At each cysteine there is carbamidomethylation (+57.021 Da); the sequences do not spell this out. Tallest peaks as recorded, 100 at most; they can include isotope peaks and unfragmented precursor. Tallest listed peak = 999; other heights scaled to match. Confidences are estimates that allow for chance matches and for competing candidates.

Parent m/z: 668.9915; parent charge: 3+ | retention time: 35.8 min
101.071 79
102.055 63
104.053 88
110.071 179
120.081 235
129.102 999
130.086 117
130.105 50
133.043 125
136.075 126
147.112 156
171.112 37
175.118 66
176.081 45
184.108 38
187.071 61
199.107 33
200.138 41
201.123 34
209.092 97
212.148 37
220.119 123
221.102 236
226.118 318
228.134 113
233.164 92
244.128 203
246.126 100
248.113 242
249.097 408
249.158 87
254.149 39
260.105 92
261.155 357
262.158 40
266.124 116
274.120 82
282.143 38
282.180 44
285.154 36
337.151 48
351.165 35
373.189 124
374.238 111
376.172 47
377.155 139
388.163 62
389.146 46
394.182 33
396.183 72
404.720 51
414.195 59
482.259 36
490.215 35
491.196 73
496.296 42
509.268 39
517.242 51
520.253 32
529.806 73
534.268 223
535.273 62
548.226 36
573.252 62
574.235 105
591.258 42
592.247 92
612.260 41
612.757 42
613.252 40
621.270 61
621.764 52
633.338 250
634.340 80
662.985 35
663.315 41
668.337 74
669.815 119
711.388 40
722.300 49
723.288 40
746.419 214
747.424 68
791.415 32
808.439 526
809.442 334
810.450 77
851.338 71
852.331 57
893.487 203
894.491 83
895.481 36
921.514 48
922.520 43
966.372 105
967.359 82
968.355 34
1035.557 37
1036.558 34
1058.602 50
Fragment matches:
y1: 147.112
y2: 261.155
y3: 374.238
y4: 534.268
y5: 633.338
y6: 746.419
y7: 893.487
b2: 266.124
b3: 394.182
y1-H2O: 129.102
y1-NH3: 130.086
y2-NH3: 244.128
y4-NH3: 517.242
b2-H2O: 248.113
b2-NH3: 249.097
b3-H2O: 376.172
b3-NH3: 377.155
b4-H2O: 490.215
b4-NH3: 491.196
b5-H2O: 591.258
b5-NH3: 592.247
b6-H2O: 722.300
b6-NH3: 723.288
b7-H2O: 851.338
b7-NH3: 852.331
b8-H2O: 966.372
b8-NH3: 967.359
b9-NH3^2: 548.226
b10-H2O^2: 621.270
b10-NH3^2: 621.764
a1: 101.071
precursor-H2O^3: 662.985
internal LN-CO: 200.138
internal LN: 228.134
internal CL-CO: 246.126
internal VC: 260.105
internal CL: 274.120
internal IVC: 373.189
internal CLN: 388.163
internal FIVC: 520.253
immonium E: 102.055
immonium M: 104.053
immonium H: 110.071
immonium F: 120.081
immonium C(cam): 133.043
y1-H2O M+1: 130.105
y2 M+1: 262.158
y4 M+1: 535.273
y5 M+1: 634.340
precursor-H2O^3 M+1: 663.315
y6 M+1: 747.424
y7 M+1: 894.491
b8-NH3 M+1: 968.355
Potential peptides:
1) QHQNTMEDKFIVCLNK 99%
Chemical formula: C85H137N25O27S2
Calculated monoisotopic mass: 2003.9557 Da
Error: -1.5 ppm
Matched intensity: 63%
Organism: Homo sapiens
Neutral mass: 2003.953 Da

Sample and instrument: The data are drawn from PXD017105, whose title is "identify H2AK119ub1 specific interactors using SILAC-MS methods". The sample was obtained from Homo sapiens. Recorded for this sample: strain: HEK293T; material: nuclear extract pull-down; extract: mononucleosome pull-down, in-gel digest; bait: H2AK119ub1 mononucleosome and unmodified H2A mononucleosome mixed. The digesting enzyme was trypsin. Precursors were fragmented using HCD; instrument: Q Exactive.